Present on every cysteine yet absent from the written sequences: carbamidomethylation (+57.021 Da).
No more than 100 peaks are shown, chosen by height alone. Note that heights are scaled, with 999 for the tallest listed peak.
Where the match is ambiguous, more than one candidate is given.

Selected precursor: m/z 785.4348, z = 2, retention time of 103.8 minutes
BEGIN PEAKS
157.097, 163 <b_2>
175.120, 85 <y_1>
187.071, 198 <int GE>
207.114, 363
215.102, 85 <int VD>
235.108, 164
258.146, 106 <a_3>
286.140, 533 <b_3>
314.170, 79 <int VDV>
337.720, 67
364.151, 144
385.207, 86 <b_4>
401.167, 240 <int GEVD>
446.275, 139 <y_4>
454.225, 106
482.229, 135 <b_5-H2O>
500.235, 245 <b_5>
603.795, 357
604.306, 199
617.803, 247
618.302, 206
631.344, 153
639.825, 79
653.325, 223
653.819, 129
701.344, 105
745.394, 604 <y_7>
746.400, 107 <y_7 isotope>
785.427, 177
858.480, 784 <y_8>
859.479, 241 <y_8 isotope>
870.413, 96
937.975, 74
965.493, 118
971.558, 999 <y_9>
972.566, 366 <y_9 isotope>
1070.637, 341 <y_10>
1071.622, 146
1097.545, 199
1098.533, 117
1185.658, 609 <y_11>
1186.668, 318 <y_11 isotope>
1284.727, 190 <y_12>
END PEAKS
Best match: VGEVDVLINNAGITR
Probability correct: 99%
Modifications: none | Molecular formula: C67H116N20O23 | Calculated monoisotopic mass: 1568.8522 Da | Matched intensity: 66% | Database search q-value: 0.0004 | Source protein: Acetoacetyl-CoA reductase (phaB, Q1LNN5) | Organism: Cupriavidus metallidurans | Observed mass: 1568.855 Da | Specificity: one end was not made by the enzyme | Residues the ladder does not order: V1-G2, N9-A11, G12-T14

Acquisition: The sample was sourced from Cupriavidus metallidurans CH34. Experimental condition: medium: Tris-buffered mineral salt medium with sodium gluconate. Proteolytic enzyme: trypsin. Data were collected with HCD fragmentation on Orbitrap Exploris 480.